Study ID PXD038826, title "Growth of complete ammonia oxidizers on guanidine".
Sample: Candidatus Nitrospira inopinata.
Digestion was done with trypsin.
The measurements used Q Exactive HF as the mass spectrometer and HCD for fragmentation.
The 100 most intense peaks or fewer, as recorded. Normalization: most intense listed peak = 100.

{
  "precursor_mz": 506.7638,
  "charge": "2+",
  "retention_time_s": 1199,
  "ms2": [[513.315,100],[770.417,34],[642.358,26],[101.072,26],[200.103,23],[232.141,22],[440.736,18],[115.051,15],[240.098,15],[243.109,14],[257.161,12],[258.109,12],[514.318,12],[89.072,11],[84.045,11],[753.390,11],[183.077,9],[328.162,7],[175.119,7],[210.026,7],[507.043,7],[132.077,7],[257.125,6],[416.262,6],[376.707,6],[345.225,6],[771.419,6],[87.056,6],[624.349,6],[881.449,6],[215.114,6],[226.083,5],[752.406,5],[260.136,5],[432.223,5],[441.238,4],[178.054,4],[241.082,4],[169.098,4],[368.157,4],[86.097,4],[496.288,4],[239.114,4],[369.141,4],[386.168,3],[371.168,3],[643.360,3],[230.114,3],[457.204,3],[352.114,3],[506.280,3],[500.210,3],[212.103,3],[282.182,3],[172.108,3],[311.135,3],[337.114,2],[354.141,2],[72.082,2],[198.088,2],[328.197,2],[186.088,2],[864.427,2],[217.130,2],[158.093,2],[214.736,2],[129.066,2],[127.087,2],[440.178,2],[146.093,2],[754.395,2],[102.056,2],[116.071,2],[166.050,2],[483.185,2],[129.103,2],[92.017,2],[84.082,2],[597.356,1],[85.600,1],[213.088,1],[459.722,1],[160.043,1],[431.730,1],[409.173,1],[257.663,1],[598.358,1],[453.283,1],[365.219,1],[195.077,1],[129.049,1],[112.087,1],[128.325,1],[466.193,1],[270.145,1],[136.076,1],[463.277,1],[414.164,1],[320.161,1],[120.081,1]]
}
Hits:
  (+43.01)-AQQEPAIGR - 0.80
Neutral mass: 1011.513 Da
Annotation: [(84.05, "imm. E-H2O"), (86.10, "imm. L/I"), (87.06, "a1"), (101.07, "imm. Q"), (102.06, "imm. E"), (112.09, "imm. R-NH3"), (115.05, "b1"), (158.09, "y1-NH3"), (169.10, "int PA"), (175.12, "y1"), (215.11, "a2"), (226.08, "b2-NH3"), (230.11, "int QE-CO"), (232.14, "y2"), (240.10, "int QE-H2O"), (243.11, "b2"), (257.13, "int QQ"), (257.16, "y5²⁺"), (257.66, "y5²⁺ isotope"), (258.11, "int QE"), (282.18, "int PAI"), (328.20, "y3-NH3"), (345.23, "y3"), (354.14, "b3-NH3"), (368.16, "int QQE-H2O"), (371.17, "b3"), (376.71, "y7-H2O²⁺"), (386.17, "int QQE"), (416.26, "y4"), (440.74, "y8-H2O²⁺"), (441.24, "y8-H2O²⁺ isotope"), (483.19, "b4-NH3"), (496.29, "y5-NH3"), (500.21, "b4"), (513.32, "y5"), (514.32, "y5 isotope"), (624.35, "y6-H2O"), (642.36, "y6"), (643.36, "y6 isotope"), (752.41, "y7-H2O"), (753.39, "y7-NH3"), (754.40, "y7-NH3 isotope"), (770.42, "y7"), (771.42, "y7 isotope"), (881.45, "y8-NH3")]